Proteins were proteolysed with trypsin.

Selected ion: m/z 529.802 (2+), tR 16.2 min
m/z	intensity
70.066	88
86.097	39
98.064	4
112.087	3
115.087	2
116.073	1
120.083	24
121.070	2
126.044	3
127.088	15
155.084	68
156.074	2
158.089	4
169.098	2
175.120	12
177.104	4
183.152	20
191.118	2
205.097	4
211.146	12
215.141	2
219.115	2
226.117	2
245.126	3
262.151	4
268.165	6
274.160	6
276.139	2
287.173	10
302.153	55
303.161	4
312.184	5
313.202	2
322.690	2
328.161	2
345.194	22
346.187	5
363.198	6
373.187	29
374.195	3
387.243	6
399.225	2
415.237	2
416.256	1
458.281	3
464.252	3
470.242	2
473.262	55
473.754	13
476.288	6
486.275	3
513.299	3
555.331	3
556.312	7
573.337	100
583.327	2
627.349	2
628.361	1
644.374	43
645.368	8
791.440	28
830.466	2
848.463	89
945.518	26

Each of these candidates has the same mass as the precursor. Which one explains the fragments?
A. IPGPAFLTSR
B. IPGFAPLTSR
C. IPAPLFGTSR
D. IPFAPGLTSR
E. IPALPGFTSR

The peptide is IPGFAPLTSR (B).

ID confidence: 0.99
Marked peaks: 70.066 Imm-P | 86.097 Imm-L/I | 112.087 Imm-R-NH3 | 120.083 Imm-F | 127.088 PG-CO internal | 155.084 PG internal | 158.089 y1-NH3 | 169.098 AP internal | 175.120 y1 | 177.104 GF-CO internal | 183.152 a2 | 191.118 FA-CO internal | 205.097 GF internal | 211.146 b2 | 215.141 LT internal | 219.115 FA internal | 245.126 y2-NH3 | 262.151 y2 | 268.165 b3 | 276.139 GFA internal | 287.173 y5^2 | 302.153 PGF internal | 303.161 PGF internal 13C | 322.690 y6^2 | 345.194 y3-H2O | 363.198 y3 | 373.187 PGFA internal | 374.195 PGFA internal 13C | 387.243 a4 | 399.225 PLTS internal | 415.237 b4 | 458.281 y4-H2O | 464.252 y9-H2O^2 | 470.242 PGFAP internal | 473.262 y9^2 | 476.288 y4 | 486.275 b5 | 555.331 y5-H2O | 556.312 y5-NH3 | 573.337 y5 | 583.327 b6 | 627.349 y6-NH3 | 628.361 y6-NH3 13C | 644.374 y6 | 645.368 y6 13C | 791.440 y7 | 830.466 y8-H2O | 848.463 y8 | 945.518 y9